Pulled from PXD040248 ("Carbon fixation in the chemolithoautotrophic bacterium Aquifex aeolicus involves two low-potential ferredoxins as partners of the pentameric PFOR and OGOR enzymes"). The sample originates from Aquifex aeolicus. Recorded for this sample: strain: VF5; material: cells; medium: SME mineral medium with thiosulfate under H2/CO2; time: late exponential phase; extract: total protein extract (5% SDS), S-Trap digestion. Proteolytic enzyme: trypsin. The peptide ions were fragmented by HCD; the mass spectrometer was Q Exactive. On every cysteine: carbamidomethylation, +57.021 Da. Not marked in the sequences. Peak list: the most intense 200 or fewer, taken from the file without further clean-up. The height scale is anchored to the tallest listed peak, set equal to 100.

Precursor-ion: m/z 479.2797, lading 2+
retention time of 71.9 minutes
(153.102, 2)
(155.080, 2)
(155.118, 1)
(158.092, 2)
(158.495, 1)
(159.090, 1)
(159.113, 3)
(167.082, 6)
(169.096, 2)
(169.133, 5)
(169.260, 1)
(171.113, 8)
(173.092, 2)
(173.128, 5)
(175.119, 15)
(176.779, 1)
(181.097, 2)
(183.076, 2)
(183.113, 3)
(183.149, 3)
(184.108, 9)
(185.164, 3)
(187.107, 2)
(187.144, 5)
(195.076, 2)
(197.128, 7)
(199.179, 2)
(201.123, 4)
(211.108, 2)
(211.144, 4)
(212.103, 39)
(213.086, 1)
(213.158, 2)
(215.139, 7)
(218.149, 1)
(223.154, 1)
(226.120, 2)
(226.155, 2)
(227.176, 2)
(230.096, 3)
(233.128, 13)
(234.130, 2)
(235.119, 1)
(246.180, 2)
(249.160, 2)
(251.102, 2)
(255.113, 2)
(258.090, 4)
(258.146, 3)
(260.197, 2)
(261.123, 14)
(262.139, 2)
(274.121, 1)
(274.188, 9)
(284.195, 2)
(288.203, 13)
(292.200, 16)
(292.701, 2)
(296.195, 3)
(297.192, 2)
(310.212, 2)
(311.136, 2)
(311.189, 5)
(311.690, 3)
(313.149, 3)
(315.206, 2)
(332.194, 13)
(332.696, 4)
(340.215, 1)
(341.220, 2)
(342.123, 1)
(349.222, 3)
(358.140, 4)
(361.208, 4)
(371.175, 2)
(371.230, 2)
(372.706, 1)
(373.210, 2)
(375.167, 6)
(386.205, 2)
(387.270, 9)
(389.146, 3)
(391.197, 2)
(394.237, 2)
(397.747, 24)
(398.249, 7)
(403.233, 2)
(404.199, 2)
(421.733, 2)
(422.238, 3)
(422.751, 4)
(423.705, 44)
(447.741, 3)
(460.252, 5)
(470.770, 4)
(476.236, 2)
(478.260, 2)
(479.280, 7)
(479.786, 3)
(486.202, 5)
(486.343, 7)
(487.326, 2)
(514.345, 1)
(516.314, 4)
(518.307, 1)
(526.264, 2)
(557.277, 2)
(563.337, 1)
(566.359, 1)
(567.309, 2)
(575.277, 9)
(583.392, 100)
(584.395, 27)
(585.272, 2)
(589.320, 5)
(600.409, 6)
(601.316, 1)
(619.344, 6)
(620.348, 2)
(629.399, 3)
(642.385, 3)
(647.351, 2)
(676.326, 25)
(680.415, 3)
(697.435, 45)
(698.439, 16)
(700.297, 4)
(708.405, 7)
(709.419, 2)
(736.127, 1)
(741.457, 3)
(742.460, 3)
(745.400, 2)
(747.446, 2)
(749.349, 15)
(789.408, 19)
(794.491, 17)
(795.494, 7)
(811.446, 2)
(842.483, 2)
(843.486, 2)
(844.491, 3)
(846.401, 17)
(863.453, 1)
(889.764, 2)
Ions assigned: 175.119: y1 +R, 274.188: y2 +V, 387.270: y3 +I, 486.343: y4 +V, 583.392: y5 +P, 292.200: y5++, 697.435: y6 +N, 349.222: y6++, 794.491: y7 +P, 397.747: y7++, 261.123: b2 +YP, 375.167: b3 +N, 158.092: y1-NH3, 680.415: y6-NH3, 358.140: b3-NH3, 233.128: a2, 470.770: precursor-NH3++, 479.280: precursor++, 310.212: int(PVI), 234.130: a2 13C, 292.701: y5++ 13C, 398.249: y7++ 13C, 479.786: precursor++ 13C, 584.395: y5 13C, 698.439: y6 13C, 795.494: y7 13C
Potential peptides:
- YPNPVIVR, probability 0.99
Modified residues: none | Molecular formula: C45H72N12O11 | Mass error: +0.5 ppm | Intensity explained: 43% | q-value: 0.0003 | Protein: Phosphoenolpyruvate synthase (ppsA, O67899) | Protein positions: 629-636 | Observed mass: 956.545 Da | Order taken from the database: none